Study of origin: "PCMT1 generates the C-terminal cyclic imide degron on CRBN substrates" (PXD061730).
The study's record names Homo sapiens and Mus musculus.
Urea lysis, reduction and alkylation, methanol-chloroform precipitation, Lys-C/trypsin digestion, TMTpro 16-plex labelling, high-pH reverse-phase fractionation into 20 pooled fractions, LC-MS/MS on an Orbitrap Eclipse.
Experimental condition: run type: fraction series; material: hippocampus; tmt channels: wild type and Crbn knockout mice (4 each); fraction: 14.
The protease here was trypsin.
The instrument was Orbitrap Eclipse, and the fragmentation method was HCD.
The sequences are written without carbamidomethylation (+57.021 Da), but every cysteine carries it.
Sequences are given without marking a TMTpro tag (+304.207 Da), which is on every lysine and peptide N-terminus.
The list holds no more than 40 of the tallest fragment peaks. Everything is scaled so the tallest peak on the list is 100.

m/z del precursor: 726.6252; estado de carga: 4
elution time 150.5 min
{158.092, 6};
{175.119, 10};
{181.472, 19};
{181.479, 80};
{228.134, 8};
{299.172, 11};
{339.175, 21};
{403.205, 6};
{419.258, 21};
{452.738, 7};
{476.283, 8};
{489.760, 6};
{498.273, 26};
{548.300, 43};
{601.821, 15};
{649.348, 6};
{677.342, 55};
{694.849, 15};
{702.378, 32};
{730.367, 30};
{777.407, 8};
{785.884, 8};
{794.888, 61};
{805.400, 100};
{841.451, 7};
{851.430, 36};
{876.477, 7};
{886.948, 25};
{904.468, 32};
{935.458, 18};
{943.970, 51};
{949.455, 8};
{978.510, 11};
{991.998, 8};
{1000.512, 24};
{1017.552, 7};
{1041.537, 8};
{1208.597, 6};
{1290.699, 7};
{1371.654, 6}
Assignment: NEEQVLNAIEAYTEHRPEITSR
Assignment confidence: 99%
Modifications: only the fixed ones
Elemental formula: C118[13C]7H200N34[15N]2O43
Explained intensity: 81%
Precursor neutral mass: 2902.472 Da
Stretches of unproven order: Y12-E14, H15-R16, P17-E18, I19-S21
Peak identities:
158.092 y1-NH3
175.119 y1
228.134 int QV
299.172 int LNA
419.258 b1
476.283 y4
489.760 y8-NH3²⁺
498.273 y8²⁺
548.300 b2
649.348 a3
677.342 b3
694.849 y11²⁺
702.378 y6
730.367 y12²⁺
777.407 a4
785.884 y13-H2O²⁺
794.888 y13²⁺
805.400 b4
841.451 y7-NH3
851.430 y14²⁺
876.477 a5
886.948 y15²⁺
904.468 b5
935.458 y16-NH3²⁺
943.970 y16²⁺
978.510 y8-NH3
991.998 y17-NH3²⁺
1000.512 y17²⁺
1017.552 b6
1041.537 y18-NH3²⁺
1208.597 y10-NH3
1371.654 y11-NH3